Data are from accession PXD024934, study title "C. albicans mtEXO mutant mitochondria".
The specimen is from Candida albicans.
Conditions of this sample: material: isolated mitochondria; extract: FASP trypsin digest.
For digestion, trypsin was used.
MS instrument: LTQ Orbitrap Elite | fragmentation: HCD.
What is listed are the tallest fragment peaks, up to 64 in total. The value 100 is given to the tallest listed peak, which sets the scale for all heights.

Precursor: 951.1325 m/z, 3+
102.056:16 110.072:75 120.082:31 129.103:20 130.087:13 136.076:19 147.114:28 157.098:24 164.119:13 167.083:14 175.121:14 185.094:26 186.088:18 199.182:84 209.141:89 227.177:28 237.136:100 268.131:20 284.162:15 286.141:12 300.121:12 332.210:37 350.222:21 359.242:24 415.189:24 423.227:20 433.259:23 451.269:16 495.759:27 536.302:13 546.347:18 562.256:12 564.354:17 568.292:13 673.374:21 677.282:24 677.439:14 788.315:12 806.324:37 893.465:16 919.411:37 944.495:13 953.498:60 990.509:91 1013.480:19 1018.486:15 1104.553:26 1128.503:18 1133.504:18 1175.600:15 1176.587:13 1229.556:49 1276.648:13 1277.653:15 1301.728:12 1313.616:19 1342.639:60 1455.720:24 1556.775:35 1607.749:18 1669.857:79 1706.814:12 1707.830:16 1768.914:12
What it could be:
* ILPSTEFDEIVDSETANPGYHLFEK, confident, 99%
PTMs: none | Molecular formula: C129H191N29O44 | Theoretical neutral mass: 2850.3600 Da | Share of listed intensity explained: 39% | Cleavages seen: 11 of 24 | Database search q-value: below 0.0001 | Measured neutral mass: 2850.376 Da
Annotated peaks:
- 102.056: imm E
- 110.072: imm H
- 120.082: imm F
- 129.103: y1-H2O
- 130.087: y1-NH3
- 136.076: imm Y
- 147.114: y1
- 199.182: a2
- 227.177: b2
- 268.131: internal PST-H2O
- 286.141: internal PST
- 423.227: y3
- 495.759: y8^2
- 562.256: internal PSTEF
- 568.292: internal PGYHL
- 673.374: y5
- 677.282: internal PSTEFD
- 893.465: y7
- 990.509: y8
- 1104.553: y9
- 1175.600: y10
- 1276.648: y11
- 1277.653: y11 13C
- 1607.749: y14
- 1706.814: y15
- 1707.830: y15 13C